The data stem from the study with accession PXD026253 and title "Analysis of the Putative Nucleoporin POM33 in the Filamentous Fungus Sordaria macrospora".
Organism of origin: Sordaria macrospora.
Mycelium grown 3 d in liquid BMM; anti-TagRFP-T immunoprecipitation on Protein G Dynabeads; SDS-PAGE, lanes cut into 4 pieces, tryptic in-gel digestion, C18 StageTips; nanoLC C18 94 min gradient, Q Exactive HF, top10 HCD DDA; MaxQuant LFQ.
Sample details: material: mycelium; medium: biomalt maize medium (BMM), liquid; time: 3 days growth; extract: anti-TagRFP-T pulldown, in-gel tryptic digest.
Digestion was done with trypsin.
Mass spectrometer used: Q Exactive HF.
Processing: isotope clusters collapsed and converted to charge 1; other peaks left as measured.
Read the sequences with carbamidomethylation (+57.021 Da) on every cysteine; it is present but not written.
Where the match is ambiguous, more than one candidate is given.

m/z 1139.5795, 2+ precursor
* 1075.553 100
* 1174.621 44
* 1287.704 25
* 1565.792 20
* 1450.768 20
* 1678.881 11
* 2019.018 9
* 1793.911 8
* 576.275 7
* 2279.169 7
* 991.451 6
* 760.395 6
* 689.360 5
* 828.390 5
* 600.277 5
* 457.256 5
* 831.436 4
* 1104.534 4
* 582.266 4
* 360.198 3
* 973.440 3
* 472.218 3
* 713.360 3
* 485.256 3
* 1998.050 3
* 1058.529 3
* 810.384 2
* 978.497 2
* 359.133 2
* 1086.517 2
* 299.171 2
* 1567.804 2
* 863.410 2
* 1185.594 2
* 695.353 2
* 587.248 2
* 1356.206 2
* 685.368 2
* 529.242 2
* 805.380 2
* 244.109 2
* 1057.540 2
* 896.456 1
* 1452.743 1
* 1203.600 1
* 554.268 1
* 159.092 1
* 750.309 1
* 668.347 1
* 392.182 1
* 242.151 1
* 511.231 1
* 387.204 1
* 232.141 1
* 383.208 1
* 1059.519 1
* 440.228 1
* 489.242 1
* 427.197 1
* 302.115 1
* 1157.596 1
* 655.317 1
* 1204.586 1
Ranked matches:
1. AGLGWDLDYIVPFAAISEQGR [almost certain, 99%]
Elemental formula: C105H156N26O31
Monoisotopic mass: 2277.1430 Da
Mass error: +0.6 ppm
Intensity explained: 91%
Backbone bonds with an ion: 17 of 20
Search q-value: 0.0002
Source protein: Fatty acid synthase subunit alpha (SMACR_00841, A0A8S8ZM27)
Residues: 284-304
Species: Sordaria macrospora
Order taken from the database: A1-L3, G20-R21
Peak assignments:
  159.092 Imm-W
  232.141 y2
  242.151 b3
  244.109 internal GW
  299.171 b4
  302.115 internal WD
  359.133 internal GWD
  360.198 y3
  387.204 internal PFAA
  392.182 internal LDY
  457.256 a5
  472.218 y4-NH3
  485.256 b5
  489.242 y4
  576.275 y5
  582.266 b6-H2O
  600.277 b6
  685.368 a7
  689.360 y6
  695.353 b7-H2O
  713.360 b7
  760.395 y7
  810.384 b8-H2O
  828.390 b8
  831.436 y8
  973.440 b9-H2O
  978.497 y9
  991.451 b9
  1057.540 y10-H2O
  1058.529 y10-NH3
  1075.553 y10
  1086.517 b10-H2O
  1104.534 b10
  1157.596 y11-NH3
  1174.621 y11
  1185.594 b11-H2O
  1203.600 b11
  1287.704 y12
  1450.768 y13
  1565.792 y14
  1678.881 y15
  1793.911 y16
  2019.018 y18-H2O